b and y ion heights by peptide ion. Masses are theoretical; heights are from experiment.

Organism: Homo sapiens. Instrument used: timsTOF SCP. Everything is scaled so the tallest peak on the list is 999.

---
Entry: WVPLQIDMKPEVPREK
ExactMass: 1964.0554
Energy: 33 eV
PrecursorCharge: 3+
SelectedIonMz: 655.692
masses: [286.155, 529.309, 557.308, 628.378, 671.363, 735.393, 840.461, 854.473, 982.568, 1113.609, 1228.635, 1341.719]
heights: [849, 411, 999, 385, 59, 581, 548, 118, 490, 496, 411, 333]
label: ["b2", "y4", "y9 2+", "y5", "y11 2+", "y12 2+", "y14 2+", "y7", "y8", "y9", "y10", "y11"]

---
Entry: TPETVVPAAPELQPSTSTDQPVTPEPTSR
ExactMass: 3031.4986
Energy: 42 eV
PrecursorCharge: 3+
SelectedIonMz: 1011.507
masses: [460.251, 492.261, 528.266, 556.291, 627.335, 686.347, 758.368, 787.394, 795.425, 850.410, 866.462, 886.463, 914.440, 983.516, 1084.029, 1092.557, 1111.574, 1205.641, 1226.601, 1253.127, 1327.649, 1333.700, 1517.785, 1699.813]
heights: [689, 887, 999, 794, 521, 788, 360, 465, 410, 707, 614, 130, 589, 689, 298, 341, 56, 136, 422, 192, 310, 298, 56, 428]
label: ["y4", "y9 2+", "b5", "y10 2+", "b6", "y6", "y14 2+", "y7", "b8", "y16 2+", "b9", "y8", "y17 2+", "y9", "y20 2+", "b11", "y10", "b12", "y11", "y24 2+", "y12", "b13", "b15", "y16"]

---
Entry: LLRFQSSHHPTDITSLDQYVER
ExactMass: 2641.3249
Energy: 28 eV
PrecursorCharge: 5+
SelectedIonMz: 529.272
masses: [304.162, 403.230, 505.251, 553.796, 566.293, 694.352, 710.360, 720.354, 766.902, 809.379, 817.426, 832.468, 860.942, 969.526]
heights: [652, 999, 729, 392, 433, 260, 714, 296, 296, 189, 413, 540, 504, 428]
label: ["y2", "y3", "y8 2+", "b9 2+", "y4", "y5", "b12 2+", "y12 2+", "b13 2+", "y6", "b14 2+", "b7", "b15 2+", "b8"]

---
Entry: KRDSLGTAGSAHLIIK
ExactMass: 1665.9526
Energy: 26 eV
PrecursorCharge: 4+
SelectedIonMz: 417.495
masses: [260.197, 373.281, 400.230, 415.230, 419.761, 443.741, 455.279, 486.365, 487.257, 487.262, 505.803, 534.314, 591.305, 600.346, 623.424, 634.372, 657.368, 758.416, 781.493, 838.515, 909.552]
heights: [331, 324, 395, 395, 354, 496, 263, 307, 999, 260, 331, 273, 257, 149, 334, 196, 209, 226, 270, 71, 162]
label: ["y2", "y3", "b3", "b8 2+", "y8 2+", "b9 2+", "y9 2+", "y4", "b10 2+", "b4", "y10 2+", "y11 2+", "b12 2+", "b5", "y5", "y13 2+", "b6", "b7", "y7", "y8", "y9"]

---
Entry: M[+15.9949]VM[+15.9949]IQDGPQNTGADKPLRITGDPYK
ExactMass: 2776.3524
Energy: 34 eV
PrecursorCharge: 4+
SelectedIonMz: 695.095
masses: [247.111, 310.176, 394.146, 407.229, 507.231, 522.256, 580.327, 635.289, 644.375, 701.888, 750.316, 765.917, 807.338, 816.441, 873.463, 914.932, 937.492, 1014.529, 1032.449, 1072.043, 1159.647]
heights: [553, 630, 999, 986, 764, 407, 636, 566, 643, 903, 789, 782, 458, 795, 623, 312, 452, 840, 541, 694, 356]
label: ["b2", "y2", "b3", "y3", "b4", "y4", "y10 2+", "b5", "y11 2+", "y12 2+", "b6", "y14 2+", "b7", "y15 2+", "y16 2+", "b17 2+", "y17 2+", "y19 2+", "b9", "y20 2+", "y10"]

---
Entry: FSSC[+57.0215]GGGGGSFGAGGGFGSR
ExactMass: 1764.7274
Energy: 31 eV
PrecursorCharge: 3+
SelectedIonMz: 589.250
masses: [235.108, 354.675, 466.241, 523.262, 539.192, 580.284, 637.305, 653.235, 708.342, 710.256, 765.364, 767.278, 854.310, 912.432]
heights: [332, 451, 391, 293, 230, 315, 999, 315, 408, 319, 863, 200, 319, 145]
label: ["b2", "y8 2+", "y4", "y5", "b5", "y6", "y7", "b7", "y8", "b8", "y9", "b9", "b10", "y10"]

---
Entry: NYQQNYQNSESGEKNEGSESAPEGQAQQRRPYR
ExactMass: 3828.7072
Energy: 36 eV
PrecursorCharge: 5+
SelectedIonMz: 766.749
masses: [278.114, 406.172, 648.274, 747.437, 778.906, 822.422, 958.970]
heights: [645, 999, 338, 71, 739, 795, 425]
label: ["b2", "b3", "b5", "y5", "y13 2+", "y14 2+", "y17 2+"]

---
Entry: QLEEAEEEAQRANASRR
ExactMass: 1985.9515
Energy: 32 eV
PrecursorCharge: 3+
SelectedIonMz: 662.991
masses: [242.150, 245.148, 371.193, 515.287, 571.272, 579.808, 603.332, 644.329, 657.302, 674.369, 700.315, 744.369, 808.890, 829.357, 873.412, 929.954, 1157.496]
heights: [604, 663, 272, 496, 253, 89, 89, 529, 999, 224, 149, 216, 336, 246, 380, 391, 294]
label: ["b2", "y4 2+", "b3", "y9 2+", "b5", "y10 2+", "y5", "y11 2+", "b11 2+", "y6", "b6", "y13 2+", "y14 2+", "b7", "y15 2+", "y16 2+", "b10"]

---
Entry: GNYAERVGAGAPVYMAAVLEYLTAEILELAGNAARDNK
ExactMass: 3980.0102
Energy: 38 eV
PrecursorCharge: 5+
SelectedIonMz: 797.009
masses: [335.135, 488.236, 603.321, 621.815, 703.347, 757.402, 792.921, 804.385, 839.904, 843.444, 847.406, 916.460, 918.443, 981.518, 1158.586]
heights: [739, 534, 720, 788, 999, 267, 825, 620, 639, 298, 273, 527, 273, 261, 217]
label: ["b3", "b10 2+", "y5", "b13 2+", "b14 2+", "y14 2+", "y15 2+", "b16 2+", "b17 2+", "y16 2+", "b8", "y9", "b9", "y18 2+", "y11"]

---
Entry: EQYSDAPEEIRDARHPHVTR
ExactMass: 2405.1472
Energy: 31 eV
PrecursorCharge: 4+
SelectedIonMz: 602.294
masses: [258.108, 421.172, 487.276, 609.347, 717.313, 743.903, 746.406, 808.424, 973.544, 993.499, 1016.467]
heights: [279, 249, 999, 126, 294, 221, 216, 234, 113, 234, 229]
label: ["b2", "b3", "y8 2+", "y5", "b12 2+", "y12 2+", "y6", "y13 2+", "y8", "y17 2+", "b17 2+"]

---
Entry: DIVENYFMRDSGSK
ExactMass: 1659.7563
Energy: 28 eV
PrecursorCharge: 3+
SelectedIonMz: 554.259
masses: [229.118, 291.166, 328.187, 378.198, 390.687, 493.225, 545.753, 571.272, 602.774, 649.326, 667.296, 714.317, 716.830, 734.336, 780.367, 927.435, 1090.499, 1204.542]
heights: [204, 230, 220, 286, 260, 117, 188, 122, 277, 251, 598, 181, 999, 96, 225, 138, 155, 82]
label: ["b2", "y3", "b3", "y4", "y7 2+", "y5", "y9 2+", "b5", "y10 2+", "y6", "y11 2+", "b12 2+", "y12 2+", "b6", "y7", "y8", "y9", "y10"]

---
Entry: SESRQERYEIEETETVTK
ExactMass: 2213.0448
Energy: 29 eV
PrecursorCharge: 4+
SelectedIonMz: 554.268
masses: [248.160, 347.229, 437.212, 448.277, 518.744, 577.319, 583.265, 639.807, 678.367, 704.329, 717.316, 768.850, 807.409, 813.896, 819.374, 936.452, 1036.481]
heights: [354, 232, 755, 797, 384, 320, 619, 443, 299, 999, 303, 776, 185, 367, 240, 148, 101]
label: ["y2", "y3", "b7 2+", "y4", "b8 2+", "y5", "b9 2+", "b10 2+", "y6", "b11 2+", "b6", "b12 2+", "y7", "y13 2+", "b13 2+", "y8", "b8"]

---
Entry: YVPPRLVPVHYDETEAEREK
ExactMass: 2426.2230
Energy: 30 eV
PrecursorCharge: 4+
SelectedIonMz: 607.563
masses: [263.139, 316.672, 432.257, 496.238, 553.752, 561.299, 632.336, 635.283, 703.813, 753.347, 761.379, 801.873, 825.498, 862.427, 991.469, 1021.619, 1106.496, 1269.559]
heights: [807, 685, 500, 314, 999, 407, 563, 633, 598, 720, 453, 703, 674, 320, 470, 401, 645, 412]
label: ["b2", "y5 2+", "y3", "y8 2+", "y9 2+", "y4", "y5", "y10 2+", "y11 2+", "y12 2+", "y6", "y13 2+", "b7", "y7", "y8", "b9", "y9", "y10"]